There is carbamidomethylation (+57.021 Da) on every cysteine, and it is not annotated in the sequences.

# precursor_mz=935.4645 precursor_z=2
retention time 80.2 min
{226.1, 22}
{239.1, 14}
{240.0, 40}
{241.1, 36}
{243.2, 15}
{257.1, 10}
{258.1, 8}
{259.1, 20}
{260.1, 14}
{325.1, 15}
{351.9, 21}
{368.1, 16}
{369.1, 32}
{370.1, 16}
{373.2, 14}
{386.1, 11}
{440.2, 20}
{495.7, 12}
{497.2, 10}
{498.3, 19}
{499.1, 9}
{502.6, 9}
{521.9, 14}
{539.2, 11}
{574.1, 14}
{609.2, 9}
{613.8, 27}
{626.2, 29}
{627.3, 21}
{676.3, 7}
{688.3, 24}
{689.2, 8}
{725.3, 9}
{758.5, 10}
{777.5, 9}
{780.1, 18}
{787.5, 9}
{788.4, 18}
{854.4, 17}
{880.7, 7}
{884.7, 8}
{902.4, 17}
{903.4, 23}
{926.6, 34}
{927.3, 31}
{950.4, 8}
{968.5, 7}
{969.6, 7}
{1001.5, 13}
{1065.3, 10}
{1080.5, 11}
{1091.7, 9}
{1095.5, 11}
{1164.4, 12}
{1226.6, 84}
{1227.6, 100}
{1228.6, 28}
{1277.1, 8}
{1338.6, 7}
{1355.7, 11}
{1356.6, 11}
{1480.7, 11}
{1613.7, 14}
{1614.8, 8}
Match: QQEEEPQVDVWELLK
Est. probability: 0.99
Modified residues: none
Precursor error: -0.6 ppm
Share of listed intensity explained: 48%
Cleavages seen: 9 of 14
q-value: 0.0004
Source protein: Myosin-binding protein C, slow-type (MYBPC1, Q00872)
Residues: 201-215
Precursor neutral mass: 1868.914 Da
Residues the ladder does not order: P6-Q7, W11-E12, L13-K15
Ion assignments:
239.1: b2-H2O
240.0: b2-NH3
243.2: y2-NH3
257.1: b2
368.1: b3-H2O
369.1: b3-NH3
373.2: y3
386.1: b3
497.2: b4-H2O
613.8: y10²⁺
626.2: b5-H2O
688.3: y5
689.2: y5 isotope
787.5: y6
902.4: y7
926.6: precursor-H2O²⁺
927.3: precursor-NH3²⁺
950.4: b8-H2O
968.5: b8
1001.5: y8
1065.3: b9-H2O
1164.4: b10-H2O
1226.6: y10
1338.6: y11-NH3
1355.7: y11
1356.6: y11 isotope
1480.7: b12-NH3
1613.7: y13
1614.8: y13 isotope

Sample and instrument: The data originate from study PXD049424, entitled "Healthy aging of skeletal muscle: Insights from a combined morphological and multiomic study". This sample is of Homo sapiens origin. Conditions of this sample: material: skeletal muscle biopsy; clinical group: healthy (no neuromuscular disorder); extract: whole tissue protein lysate, tryptic digest. Proteins were digested with trypsin. Fragmentation: HCD; instrument: Orbitrap Fusion Lumos. Expect fragment mass errors of up to 0.5 m/z.